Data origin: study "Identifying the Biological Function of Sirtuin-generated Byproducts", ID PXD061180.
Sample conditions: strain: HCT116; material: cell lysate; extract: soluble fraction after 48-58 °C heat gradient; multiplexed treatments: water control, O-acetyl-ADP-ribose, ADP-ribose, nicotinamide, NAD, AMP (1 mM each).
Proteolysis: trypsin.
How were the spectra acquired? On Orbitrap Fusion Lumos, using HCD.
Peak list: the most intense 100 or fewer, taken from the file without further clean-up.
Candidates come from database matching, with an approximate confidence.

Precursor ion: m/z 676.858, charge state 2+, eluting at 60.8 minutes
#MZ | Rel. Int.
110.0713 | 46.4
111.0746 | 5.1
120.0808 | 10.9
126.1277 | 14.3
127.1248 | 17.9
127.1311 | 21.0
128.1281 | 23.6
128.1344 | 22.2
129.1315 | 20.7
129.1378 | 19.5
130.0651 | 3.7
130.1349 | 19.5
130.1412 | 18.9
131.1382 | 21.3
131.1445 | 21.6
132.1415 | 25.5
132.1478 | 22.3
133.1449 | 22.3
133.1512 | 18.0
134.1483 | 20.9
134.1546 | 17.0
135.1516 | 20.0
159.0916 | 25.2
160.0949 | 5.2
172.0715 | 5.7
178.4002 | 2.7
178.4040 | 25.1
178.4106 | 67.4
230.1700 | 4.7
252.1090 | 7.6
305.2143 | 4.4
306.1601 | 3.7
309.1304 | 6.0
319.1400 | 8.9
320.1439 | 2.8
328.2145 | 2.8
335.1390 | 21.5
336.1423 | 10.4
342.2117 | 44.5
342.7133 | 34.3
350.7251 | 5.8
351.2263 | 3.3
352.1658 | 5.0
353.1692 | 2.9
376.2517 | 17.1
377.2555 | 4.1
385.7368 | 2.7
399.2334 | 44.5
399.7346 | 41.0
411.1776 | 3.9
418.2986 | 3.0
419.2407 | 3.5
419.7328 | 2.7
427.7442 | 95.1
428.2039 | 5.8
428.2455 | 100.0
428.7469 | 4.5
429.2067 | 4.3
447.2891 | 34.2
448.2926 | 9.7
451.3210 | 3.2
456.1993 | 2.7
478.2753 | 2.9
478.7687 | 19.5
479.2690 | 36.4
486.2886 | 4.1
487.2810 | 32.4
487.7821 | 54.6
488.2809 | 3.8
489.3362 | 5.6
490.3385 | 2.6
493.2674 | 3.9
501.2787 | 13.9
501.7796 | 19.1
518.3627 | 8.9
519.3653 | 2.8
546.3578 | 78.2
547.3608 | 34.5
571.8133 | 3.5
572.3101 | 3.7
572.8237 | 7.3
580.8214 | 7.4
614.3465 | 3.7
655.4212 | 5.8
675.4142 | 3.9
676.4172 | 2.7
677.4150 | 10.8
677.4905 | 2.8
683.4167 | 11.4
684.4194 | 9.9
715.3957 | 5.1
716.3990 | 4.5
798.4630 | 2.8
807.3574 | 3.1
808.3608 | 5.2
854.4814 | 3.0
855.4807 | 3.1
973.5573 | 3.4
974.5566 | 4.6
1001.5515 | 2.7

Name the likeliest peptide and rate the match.
1. [TMTpro]-AAVHNGFWF - 0.98

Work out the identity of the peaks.
y(2) (352.1658) | y(6) (807.3574) | b(1) (376.2517) | b(2) (447.2891) | b(3) (546.3578) | b(4) (683.4167) | b(4)^2 (342.2117) | b(5)^2 (399.2334) | b(6) (854.4814) | b(6)^2 (427.7442) | b(7) (1001.5515) | b(7)^2 (501.2787) | a(3) (518.3627) | a(4) (655.4212) | a(7) (973.5573) | internal-NG (172.0715) | internal-HN (252.1090) | internal-HNG (309.1304) | internal-NGF (319.1400) | internal-HNGF (456.1993) | immonium H (110.0713) | immonium F (120.0808) | immonium W (159.0916) | whole tag (305.2143) | tag reporter (126.1277) | tag reporter (127.1248) | tag reporter (127.1311) | tag reporter (128.1281) | tag reporter (128.1344) | tag reporter (129.1315) | tag reporter (129.1378) | tag reporter (130.1349) | tag reporter (130.1412) | tag reporter (131.1382) | tag reporter (131.1445) | tag reporter (132.1415) | tag reporter (132.1478) | tag reporter (133.1449) | tag reporter (133.1512) | tag reporter (134.1483) | tag reporter (134.1546) | tag reporter (135.1516) | immonium H iso1 (111.0746) | immonium W iso1 (160.0949) | internal-NGF iso1 (320.1439) | b(4)^2 iso1 (342.7133) | b(1) iso1 (377.2555) | b(5)^2 iso1 (399.7346) | b(6)^2 iso1 (428.2455) | b(6)^2 iso2 (428.7469) | b(2) iso1 (448.2926) | a(3) iso1 (519.3653) | b(3) iso1 (547.3608) | b(4) iso1 (684.4194) | b(6) iso1 (855.4807)

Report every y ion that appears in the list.
y2 and y6.